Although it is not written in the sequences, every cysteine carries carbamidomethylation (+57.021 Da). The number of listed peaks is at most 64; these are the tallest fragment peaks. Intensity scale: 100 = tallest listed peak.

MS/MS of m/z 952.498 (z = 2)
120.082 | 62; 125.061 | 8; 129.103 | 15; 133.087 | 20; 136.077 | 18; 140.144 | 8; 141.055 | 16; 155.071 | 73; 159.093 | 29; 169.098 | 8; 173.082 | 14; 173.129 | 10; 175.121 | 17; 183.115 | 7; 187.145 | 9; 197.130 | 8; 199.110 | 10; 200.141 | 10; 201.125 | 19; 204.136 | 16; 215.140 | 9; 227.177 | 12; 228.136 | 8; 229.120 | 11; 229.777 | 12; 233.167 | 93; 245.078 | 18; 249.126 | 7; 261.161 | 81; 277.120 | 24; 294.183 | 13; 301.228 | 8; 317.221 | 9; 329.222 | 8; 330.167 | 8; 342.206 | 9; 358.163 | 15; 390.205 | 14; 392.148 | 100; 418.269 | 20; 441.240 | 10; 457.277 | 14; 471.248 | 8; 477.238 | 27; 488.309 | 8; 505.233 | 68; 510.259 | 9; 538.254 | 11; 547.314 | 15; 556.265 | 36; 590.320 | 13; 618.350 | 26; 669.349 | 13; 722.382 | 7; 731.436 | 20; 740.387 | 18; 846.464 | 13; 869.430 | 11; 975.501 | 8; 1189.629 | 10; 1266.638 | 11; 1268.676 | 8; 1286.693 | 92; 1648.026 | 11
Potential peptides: unknown
Measured neutral mass: 1902.981 Da

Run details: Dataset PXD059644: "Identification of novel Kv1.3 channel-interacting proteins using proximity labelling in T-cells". Source organism: Homo sapiens. Proximity-labelling proteomics to find proteins interacting with the Kv1.3 potassium channel in Jurkat T cells. TurboID was fused to the N or C terminus of Kv1.3, or to a C-terminal fusion lacking the PDZ-binding motif, and stably expressed. Biotinylated proteins (streptavidin pull-down) and whole-cell proteomes were compared with untransduced control cells (n=3 per group). Conditions of this sample: strain: Jurkat clone E6-1; material: cells; medium: RPMI-1640 with 10% FBS. Protease: trypsin. Run on Q Exactive. Processing: isotope clusters collapsed and converted to charge 1; other peaks left as measured.